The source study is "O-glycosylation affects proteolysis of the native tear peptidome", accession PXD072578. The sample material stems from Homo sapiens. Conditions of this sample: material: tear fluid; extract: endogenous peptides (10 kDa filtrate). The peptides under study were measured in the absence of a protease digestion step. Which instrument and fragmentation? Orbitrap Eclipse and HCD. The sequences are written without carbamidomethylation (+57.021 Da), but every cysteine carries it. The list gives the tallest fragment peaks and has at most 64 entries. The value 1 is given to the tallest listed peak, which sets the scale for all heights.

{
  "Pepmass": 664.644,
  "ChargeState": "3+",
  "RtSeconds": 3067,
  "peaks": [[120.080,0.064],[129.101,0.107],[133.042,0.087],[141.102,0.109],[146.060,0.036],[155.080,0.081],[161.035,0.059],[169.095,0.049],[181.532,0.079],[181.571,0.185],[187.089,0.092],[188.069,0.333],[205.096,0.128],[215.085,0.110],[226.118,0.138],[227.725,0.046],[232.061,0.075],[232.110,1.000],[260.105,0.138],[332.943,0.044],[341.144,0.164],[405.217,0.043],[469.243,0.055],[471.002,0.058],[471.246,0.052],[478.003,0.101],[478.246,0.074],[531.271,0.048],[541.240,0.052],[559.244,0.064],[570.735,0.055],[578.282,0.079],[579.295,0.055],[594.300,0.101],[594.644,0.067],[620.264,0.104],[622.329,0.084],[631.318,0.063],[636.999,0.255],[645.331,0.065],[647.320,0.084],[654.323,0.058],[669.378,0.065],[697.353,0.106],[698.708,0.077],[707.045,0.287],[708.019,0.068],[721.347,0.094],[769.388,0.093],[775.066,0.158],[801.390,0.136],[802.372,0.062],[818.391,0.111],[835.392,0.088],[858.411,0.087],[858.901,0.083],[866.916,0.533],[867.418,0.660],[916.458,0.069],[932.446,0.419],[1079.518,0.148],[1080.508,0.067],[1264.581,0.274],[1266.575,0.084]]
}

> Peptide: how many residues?
Residue count: 17.

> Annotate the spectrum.
y5 = 721.347, y6 = 835.392, y7 = 932.446, y8 = 1079.518, y10 = 1264.581, y14++ = 818.391, y15++ = 866.916, y15+++ = 578.282, y16++ = 916.458, b2 = 260.105, y15-NH3++ = 858.411, a1 = 133.042, a2 = 232.110, int PGA = 226.118, int PGAD = 341.144, int PGADK = 469.243, immonium F = 120.080, y15++ iso1 = 867.418

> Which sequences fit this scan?
CVPGADKGQFPNLCRLC (prob. 99%)